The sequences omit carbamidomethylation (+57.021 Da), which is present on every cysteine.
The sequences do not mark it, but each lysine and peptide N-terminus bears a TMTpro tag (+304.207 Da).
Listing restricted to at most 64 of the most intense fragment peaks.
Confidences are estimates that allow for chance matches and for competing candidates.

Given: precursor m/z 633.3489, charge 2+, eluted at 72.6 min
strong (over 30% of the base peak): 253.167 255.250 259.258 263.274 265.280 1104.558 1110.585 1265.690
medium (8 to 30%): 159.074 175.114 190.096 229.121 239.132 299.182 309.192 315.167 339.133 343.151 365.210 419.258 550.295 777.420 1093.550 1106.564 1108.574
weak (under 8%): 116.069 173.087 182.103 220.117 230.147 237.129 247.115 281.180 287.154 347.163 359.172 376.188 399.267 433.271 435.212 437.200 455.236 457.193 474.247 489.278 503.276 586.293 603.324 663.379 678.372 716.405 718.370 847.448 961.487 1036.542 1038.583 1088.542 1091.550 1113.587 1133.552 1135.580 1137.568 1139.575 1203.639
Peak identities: 359.172 is y3-NH3, 376.188 is y3, 419.258 is b1, 489.278 is y4, 550.295 is b2, 586.293 is y5-NH3, 603.324 is y5, 663.379 is b3, 716.405 is y6, 777.420 is b4, 847.448 is y7, 1265.690 is precursor
Top candidate: NMININSR, 90%
Calculated monoisotopic mass: 1264.6882 Da
Precursor mass error: -3.9 ppm
Bonds covered: 5 of 7
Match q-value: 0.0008
Protein: Arginine--tRNA ligase, cytoplasmic (RARS1, P37880)
Species: Cricetulus griseus
Observed mass: 1264.683 Da
Order taken from the database: N6-R8

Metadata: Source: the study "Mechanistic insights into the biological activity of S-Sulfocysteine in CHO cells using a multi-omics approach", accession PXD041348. The sample derives from Cricetulus griseus. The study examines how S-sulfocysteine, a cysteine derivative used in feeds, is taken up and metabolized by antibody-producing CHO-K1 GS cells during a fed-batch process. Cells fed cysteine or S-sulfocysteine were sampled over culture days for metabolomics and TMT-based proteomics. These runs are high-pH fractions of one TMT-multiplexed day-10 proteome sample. Recorded for this sample: run type: fraction series; strain: CHO-K1 GS; material: cells; extract: tryptic peptides, high pH reversed-phase fraction; fraction: fraction 3. Digestion protease: trypsin. Mass spectrometer: timsTOF Pro.